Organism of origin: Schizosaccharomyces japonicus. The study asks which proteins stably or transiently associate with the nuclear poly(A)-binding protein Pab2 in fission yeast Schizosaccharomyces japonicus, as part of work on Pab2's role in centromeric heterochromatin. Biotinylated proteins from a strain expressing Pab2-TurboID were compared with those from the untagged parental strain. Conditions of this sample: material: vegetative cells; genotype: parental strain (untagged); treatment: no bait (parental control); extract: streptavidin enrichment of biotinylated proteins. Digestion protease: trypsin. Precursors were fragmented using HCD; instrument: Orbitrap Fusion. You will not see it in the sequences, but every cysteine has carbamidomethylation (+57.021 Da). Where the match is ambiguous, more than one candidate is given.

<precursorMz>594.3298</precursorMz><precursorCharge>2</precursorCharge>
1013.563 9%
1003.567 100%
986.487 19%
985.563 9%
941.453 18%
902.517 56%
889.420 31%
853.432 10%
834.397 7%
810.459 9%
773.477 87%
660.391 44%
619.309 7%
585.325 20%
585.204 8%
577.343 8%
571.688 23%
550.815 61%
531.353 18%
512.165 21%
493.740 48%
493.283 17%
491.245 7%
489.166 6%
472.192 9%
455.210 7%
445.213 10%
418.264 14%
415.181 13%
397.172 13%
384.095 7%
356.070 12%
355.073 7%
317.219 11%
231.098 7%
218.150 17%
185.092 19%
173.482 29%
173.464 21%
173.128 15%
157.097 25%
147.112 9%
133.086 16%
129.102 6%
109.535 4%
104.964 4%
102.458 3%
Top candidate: SPTELELTVAK [high, 99%]
PTMs: none; Formula: C52H90N12O19; Precursor error: +0.4 ppm; Matched intensity: 60%; Bond coverage: 10 of 10; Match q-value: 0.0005; Organism: Schizosaccharomyces japonicus; Residues the ladder does not order: none
Peak identities: y1 = 147.112, y2 = 218.150, y3 = 317.219, y4 = 418.264, y5 = 531.353, y6 = 660.391, y7 = 773.477, y8 = 902.517, y9 = 1003.567, y10^2 = 550.815, b2 = 185.092, b4 = 415.181, y1-H2O = 129.102, y9-H2O = 985.563, y9-H2O^2 = 493.283, b4-H2O = 397.172, b8-H2O = 853.432, a2 = 157.097, prec-H2O^2 = 585.325, int(TE) = 231.098